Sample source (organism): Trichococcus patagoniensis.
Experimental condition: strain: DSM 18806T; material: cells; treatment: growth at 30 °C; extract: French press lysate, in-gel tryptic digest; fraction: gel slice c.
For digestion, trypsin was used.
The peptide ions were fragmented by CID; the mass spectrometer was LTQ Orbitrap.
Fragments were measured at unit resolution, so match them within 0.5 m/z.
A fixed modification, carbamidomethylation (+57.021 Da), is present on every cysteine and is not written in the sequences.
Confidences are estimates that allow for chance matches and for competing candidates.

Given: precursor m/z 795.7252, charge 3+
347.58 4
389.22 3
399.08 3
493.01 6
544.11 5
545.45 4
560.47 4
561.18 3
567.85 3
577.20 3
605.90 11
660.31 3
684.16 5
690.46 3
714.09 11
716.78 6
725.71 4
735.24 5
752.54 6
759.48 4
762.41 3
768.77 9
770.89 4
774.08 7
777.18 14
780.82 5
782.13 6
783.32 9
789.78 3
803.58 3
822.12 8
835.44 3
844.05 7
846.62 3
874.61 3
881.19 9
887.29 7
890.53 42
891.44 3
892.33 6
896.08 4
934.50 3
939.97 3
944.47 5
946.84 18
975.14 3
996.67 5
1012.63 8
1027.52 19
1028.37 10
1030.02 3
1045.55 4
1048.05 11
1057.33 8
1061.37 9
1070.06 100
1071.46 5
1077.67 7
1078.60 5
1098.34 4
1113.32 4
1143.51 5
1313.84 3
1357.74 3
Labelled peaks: 577.20 y(5), 725.71 y(13)(2+), 890.53 y(16)(2+) +SEI, 946.84 y(17)(2+) +L, 1070.06 y(19)(2+) +DM, 1143.51 y(20)(2+) +F, 493.01 b(4), 605.90 b(5) +L, 822.12 b(7) +SE, 881.19 y(16)-H2O(2+), 1061.37 y(19)-NH3(2+) or y(19)-H2O(2+)
Top candidate: VFDMLSEIAESDTRDVPGYLK
Confidence: 0.99
PTMs: none
Molecular formula: C105H165N25O36S
Mass error: -1.3 ppm
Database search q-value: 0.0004
Protein: Citrate synthase (C8U37_101224, A0A2T5IRC6)
Protein's organism: Trichococcus patagoniensis